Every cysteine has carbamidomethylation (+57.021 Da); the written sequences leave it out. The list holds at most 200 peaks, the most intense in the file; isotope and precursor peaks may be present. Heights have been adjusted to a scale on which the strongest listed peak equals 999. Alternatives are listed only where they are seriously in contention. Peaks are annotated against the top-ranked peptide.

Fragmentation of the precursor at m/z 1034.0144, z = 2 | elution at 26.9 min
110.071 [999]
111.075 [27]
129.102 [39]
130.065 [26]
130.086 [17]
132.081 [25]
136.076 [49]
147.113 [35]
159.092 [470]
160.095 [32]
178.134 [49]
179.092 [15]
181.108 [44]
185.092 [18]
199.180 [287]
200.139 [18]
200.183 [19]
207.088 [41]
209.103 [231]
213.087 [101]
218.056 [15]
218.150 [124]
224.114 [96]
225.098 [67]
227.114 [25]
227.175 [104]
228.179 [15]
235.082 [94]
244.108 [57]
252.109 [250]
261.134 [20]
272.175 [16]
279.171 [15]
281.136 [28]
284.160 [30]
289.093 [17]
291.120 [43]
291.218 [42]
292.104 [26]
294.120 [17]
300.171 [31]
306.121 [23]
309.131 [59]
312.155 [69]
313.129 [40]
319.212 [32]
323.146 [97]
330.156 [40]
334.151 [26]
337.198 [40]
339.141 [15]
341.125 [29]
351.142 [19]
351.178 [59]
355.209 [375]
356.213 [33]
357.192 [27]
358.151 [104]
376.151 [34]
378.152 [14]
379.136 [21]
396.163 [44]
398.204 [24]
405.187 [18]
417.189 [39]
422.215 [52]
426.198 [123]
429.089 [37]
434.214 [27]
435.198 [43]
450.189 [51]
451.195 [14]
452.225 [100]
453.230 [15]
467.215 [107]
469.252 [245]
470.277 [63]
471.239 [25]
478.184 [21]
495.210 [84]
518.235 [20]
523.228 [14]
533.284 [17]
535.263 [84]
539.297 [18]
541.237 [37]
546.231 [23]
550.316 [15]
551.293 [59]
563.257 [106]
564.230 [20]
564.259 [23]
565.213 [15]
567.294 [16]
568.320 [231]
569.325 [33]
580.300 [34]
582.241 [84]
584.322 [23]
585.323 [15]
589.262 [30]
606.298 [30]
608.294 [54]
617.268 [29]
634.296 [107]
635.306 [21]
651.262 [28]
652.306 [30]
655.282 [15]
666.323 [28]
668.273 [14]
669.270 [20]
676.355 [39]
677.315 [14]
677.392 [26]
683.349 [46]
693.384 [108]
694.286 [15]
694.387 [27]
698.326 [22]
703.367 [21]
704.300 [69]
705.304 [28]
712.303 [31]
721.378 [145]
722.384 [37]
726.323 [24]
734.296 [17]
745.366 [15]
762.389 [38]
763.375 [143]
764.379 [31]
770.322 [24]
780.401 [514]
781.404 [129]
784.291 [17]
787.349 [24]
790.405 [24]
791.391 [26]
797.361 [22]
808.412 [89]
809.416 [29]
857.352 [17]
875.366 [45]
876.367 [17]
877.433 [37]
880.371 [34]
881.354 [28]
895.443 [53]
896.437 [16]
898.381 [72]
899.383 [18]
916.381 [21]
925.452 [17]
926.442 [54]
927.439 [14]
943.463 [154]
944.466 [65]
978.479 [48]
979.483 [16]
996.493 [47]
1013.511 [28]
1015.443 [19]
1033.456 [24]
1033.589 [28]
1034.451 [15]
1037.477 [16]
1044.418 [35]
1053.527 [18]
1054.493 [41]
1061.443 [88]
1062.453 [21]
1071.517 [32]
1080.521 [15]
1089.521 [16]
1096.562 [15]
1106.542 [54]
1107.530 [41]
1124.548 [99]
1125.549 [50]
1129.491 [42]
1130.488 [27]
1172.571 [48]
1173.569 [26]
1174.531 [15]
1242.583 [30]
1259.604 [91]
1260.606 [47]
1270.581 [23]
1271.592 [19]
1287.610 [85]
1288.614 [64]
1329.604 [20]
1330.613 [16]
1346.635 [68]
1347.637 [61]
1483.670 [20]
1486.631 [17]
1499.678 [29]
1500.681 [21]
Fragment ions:
mz,ion
110.07,H immonium
111.08,H immonium isotope
129.10,y1-H2O
130.09,y1-NH3
136.08,Y immonium
147.11,y1
159.09,W immonium
160.10,W immonium isotope
181.11,int. HA-CO
185.09,int. PD-CO
199.18,a2
200.14,y2-H2O
200.18,a2 isotope
207.09,int. HS-H2O
209.10,int. HA
213.09,int. PD
218.15,y2
224.11,int. NH-CO
225.10,int. HS
227.18,b2
228.18,b2 isotope
244.11,int. WG
252.11,int. NH
272.18,int. IW-CO
300.17,int. IW
309.13,int. GNH
312.16,int. PDV
323.15,int. NHA
337.20,y3-H2O
339.14,int. NHS
351.18,int. VNH
355.21,y3
356.21,y3 isotope
357.19,int. IWG
358.15,int. WGN
376.15,int. YPD
396.16,int. GNHS
422.22,int. VNHA
426.20,int. PDVN
452.23,y4-NH3
453.23,y4-NH3 isotope
469.25,y4
470.28,b4
471.24,int. IWGN
495.21,int. WGNH
551.29,y5-NH3
563.26,int. PDVNH
564.26,int. PDVNH isotope
567.29,b5-NH3
568.32,y5
569.33,y5 isotope
584.32,b5
585.32,b5 isotope
634.30,int. PDVNHA
666.32,y6-NH3
683.35,y6
693.38,a6
694.39,a6 isotope
703.37,b6-H2O
721.38,b6
722.38,b6 isotope
762.39,y7-H2O
763.38,y7-NH3
764.38,y7-NH3 isotope
780.40,y7
781.40,y7 isotope
790.41,b7-H2O
791.39,b7-NH3
808.41,b7
809.42,b7 isotope
877.43,b8-H2O
895.44,b8
926.44,y8-NH3
927.44,y8-NH3 isotope
943.46,y8
944.47,y8 isotope
978.48,b9-H2O
979.48,b9-H2O isotope
996.49,b9
1054.49,y9-NH3
1071.52,y9
1106.54,b10-H2O
1107.53,b10-NH3
1124.55,b10
1125.55,b10 isotope
1172.57,y10
1173.57,y10 isotope
1242.58,y11-NH3
1259.60,y11
1260.61,y11 isotope
1270.58,b11-NH3
1271.59,b11-NH3 isotope
1287.61,b11
1288.61,b11 isotope
1329.60,y12-NH3
1330.61,y12-NH3 isotope
1346.64,y12
1347.64,y12 isotope
Call: IIWGNHSSTQYPDVNHAK [confident]
PTMs: none; Monoisotopic mass: 2065.9970 Da; Mass error: +8.3 ppm; Intensity explained: 74%; Source protein: Malate dehydrogenase, cytoplasmic (MDH1, P40925); Location: 182-199; Organism: Homo sapiens; Precursor neutral mass: 2066.014 Da; Order not fixed by the main ion series: W3-G4

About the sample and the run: The sample was prepared from Homo sapiens. The sample: clinical group: histologically normal; time: adult; material: CD4+ T cells; extract: basic reversed-phase peptide fractionation; method: basic reversed-phase fractionation, LTQ Orbitrap Velos; fraction: 13. Fragmentation | HCD.